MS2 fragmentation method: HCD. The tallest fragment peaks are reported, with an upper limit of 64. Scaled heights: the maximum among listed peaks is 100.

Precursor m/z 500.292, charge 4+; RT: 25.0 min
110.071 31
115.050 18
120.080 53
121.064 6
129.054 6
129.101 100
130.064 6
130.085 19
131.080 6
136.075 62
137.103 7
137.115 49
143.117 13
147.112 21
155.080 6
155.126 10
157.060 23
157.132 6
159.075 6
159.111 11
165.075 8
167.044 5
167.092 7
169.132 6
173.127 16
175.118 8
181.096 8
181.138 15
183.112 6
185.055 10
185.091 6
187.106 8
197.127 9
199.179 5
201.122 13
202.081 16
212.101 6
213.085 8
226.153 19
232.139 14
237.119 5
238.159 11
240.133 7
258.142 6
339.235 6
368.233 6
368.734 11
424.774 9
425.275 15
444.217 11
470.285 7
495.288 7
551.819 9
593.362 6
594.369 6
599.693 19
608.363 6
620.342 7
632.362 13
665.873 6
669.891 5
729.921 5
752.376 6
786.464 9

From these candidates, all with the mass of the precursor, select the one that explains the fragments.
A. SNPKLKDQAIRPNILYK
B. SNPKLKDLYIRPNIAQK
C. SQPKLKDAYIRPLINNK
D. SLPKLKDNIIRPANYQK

Choose B, SNPKLKDLYIRPNIAQK.

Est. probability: 99%
Fragment matches: y(1)-H2O (129.101); y(1)-NH3 (130.085); immonium Y (136.075); y(1) (147.112); b(2)-NH3 (185.055); b(2) (202.081); y(2)-NH3 (258.142); internal-PKL (339.235); y(8)++ (470.285); y(9)++ (551.819); y(15)+++ (599.693); y(10)++ (608.363); y(11)++ (665.873); y(12)++ (729.921); y(13)++ (786.464)